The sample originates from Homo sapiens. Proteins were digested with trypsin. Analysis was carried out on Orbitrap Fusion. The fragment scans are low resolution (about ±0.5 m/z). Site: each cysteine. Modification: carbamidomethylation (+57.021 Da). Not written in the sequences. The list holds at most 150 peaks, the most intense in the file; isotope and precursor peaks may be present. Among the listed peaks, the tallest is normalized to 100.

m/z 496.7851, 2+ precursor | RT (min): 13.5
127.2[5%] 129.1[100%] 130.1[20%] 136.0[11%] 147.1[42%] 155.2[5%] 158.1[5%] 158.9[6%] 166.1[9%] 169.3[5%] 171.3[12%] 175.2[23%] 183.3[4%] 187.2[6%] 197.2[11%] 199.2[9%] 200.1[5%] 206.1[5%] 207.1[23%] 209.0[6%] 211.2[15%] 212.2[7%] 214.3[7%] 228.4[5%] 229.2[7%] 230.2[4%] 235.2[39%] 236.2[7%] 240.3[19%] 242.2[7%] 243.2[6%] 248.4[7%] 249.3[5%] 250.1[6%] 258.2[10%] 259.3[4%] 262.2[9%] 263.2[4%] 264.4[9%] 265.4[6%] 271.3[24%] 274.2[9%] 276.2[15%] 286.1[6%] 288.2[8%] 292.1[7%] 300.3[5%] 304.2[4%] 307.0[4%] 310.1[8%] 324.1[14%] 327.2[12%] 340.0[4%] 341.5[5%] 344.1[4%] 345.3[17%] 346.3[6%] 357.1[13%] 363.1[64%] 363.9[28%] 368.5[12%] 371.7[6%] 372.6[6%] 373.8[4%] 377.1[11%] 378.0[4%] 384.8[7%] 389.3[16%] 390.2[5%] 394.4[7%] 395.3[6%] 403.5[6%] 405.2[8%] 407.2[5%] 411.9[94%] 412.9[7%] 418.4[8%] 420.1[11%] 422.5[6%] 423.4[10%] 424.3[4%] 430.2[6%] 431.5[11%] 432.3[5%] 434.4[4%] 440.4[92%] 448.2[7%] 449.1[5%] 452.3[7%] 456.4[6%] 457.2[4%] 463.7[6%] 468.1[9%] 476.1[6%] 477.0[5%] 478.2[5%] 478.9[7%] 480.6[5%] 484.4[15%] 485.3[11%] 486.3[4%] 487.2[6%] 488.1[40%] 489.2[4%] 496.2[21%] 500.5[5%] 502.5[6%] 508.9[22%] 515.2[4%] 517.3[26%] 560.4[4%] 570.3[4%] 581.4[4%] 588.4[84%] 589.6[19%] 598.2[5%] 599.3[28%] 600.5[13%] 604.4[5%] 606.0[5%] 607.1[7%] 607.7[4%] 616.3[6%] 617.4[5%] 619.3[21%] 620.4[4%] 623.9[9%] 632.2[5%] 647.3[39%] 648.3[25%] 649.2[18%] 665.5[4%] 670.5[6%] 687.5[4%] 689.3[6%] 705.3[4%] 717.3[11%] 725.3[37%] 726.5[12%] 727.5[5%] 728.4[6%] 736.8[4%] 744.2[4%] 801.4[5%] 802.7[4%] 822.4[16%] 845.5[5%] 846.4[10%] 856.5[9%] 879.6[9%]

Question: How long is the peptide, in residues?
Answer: Residues: 9.

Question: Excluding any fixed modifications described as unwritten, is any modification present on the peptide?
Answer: None.

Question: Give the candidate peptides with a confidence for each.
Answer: LGPHAQLTR
Est. probability: 99%

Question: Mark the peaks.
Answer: 175.2 is y1 +R, 276.2 is y2 +T, 389.3 is y3 +L, 517.3 is y4 +Q, 588.4 is y5 +A, 725.3 is y6 +H, 363.1 is y6^2, 822.4 is y7 +P, 411.9 is y7^2, 879.6 is y8 +G, 440.4 is y8^2, 171.3 is b2 +LG, 405.2 is b4 +PH, 604.4 is b6 +AQ, 717.3 is b7 +L, 258.2 is y2-H2O, 240.3 is a3, 488.1 is parent-H2O^2, 390.2 is y3 M+1, 589.6 is y5 M+1, 726.5 is y6 M+1

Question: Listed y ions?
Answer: y1, y2, y3, y4, y5, y6, y7 and y8.

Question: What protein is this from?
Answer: VPS10 domain-containing receptor SorCS2 (SORCS2, Q96PQ0), residues 58 to 66.

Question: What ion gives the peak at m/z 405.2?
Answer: Identity of m/z 405.2: b4 - the first 4 residues (LGPH), charge 1+.